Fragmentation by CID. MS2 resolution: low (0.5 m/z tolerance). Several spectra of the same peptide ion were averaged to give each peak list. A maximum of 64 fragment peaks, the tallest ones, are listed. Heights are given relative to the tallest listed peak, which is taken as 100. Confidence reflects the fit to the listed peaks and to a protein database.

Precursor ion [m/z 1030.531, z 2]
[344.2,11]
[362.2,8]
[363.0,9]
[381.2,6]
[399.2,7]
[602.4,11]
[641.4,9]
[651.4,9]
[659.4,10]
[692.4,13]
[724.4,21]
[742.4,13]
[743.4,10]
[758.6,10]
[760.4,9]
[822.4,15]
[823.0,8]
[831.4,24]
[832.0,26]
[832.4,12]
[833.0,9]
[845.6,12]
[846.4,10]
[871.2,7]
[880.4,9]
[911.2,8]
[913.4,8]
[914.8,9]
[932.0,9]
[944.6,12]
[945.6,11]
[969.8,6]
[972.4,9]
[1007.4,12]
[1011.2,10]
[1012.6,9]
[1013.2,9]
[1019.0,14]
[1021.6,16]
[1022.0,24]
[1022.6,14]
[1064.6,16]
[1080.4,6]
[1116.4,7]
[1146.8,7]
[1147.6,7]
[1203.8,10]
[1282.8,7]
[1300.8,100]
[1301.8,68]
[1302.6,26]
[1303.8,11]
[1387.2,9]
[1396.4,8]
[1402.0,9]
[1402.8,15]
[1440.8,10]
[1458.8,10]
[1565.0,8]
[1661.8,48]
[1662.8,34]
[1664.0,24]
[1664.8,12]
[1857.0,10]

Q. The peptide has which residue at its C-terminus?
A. K, lysine.

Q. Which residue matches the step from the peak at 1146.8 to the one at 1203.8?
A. A difference of 57.0 is observed; it matches glycine (G), residue mass 57.0.

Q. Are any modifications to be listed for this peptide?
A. Negative.

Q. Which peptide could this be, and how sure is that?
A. TPSLPYTPGSDVSGVVEAVGK
Confidence: 99%
Other contenders: none close

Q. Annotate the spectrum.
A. 381.2 (b4-H2O); 399.2 (b4); 602.4 (y6); 641.4 (b6-H2O); 659.4 (b6); 742.4 (b7-H2O); 758.6 (y8); 760.4 (b7); 831.4 (y17^2+); 845.6 (y9); 944.6 (y10); 1021.6 (prec-H2O^2+); 1116.4 (b11); 1146.8 (y12); 1203.8 (y13); 1282.8 (y14-H2O); 1300.8 (y14); 1301.8 (y14 iso1); 1402.0 (y15); 1440.8 (b15-H2O); 1458.8 (b15); 1565.0 (y16); 1661.8 (y17); 1662.8 (y17 iso1); 1857.0 (b19)